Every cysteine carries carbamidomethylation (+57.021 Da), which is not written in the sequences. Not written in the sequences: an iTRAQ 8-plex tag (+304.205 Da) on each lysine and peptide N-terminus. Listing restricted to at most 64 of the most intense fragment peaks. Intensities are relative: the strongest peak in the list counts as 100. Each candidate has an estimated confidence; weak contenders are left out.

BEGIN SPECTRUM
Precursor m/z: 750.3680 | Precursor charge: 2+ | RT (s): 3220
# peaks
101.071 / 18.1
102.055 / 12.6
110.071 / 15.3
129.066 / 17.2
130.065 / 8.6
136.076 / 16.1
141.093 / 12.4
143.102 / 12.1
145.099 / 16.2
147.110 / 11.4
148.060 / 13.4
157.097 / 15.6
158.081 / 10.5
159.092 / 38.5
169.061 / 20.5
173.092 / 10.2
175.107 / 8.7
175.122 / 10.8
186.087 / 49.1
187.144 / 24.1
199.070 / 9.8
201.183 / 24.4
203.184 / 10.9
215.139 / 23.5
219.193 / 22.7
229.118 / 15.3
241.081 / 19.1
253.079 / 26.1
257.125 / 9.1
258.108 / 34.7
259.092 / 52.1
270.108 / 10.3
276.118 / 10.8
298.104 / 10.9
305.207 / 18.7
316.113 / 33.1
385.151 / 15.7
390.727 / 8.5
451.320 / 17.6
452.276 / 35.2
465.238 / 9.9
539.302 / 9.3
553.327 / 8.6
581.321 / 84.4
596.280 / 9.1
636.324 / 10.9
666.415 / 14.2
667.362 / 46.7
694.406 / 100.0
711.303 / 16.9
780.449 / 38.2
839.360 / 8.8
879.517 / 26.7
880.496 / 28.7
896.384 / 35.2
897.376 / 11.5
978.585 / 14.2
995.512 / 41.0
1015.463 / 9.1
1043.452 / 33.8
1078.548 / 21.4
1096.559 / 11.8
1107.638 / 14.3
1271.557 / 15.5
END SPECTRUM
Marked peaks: 101.071 Q immonium, 102.055 E immonium, 148.060 y1, 159.092 W immonium, 257.125 int AGQ, 258.108 y2-H2O, 259.092 y2-NH3, 276.118 y2, 316.113 y3-NH3, 452.276 b1, 553.327 a2, 581.321 b2, 666.415 a3, 694.406 b3, 995.512 b5, 1078.548 b6-H2O, 1096.559 b6
Leading candidate: FEIWDTAGQE 0.99
Modified residues: only the fixed ones
Elemental formula: C61[13C]7H98N15[15N]O22
Matched intensity: 39%
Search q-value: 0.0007
Stretches of unproven order: W4-D5, A7-G8

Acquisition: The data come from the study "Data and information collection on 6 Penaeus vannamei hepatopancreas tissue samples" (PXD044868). Derived from Penaeus vannamei. Experimental condition: material: hepatopancreas; treatment: white spot syndrome virus infection; time: 12 h post infection. Protein digestion was performed with trypsin. Spectra from Q Exactive HF.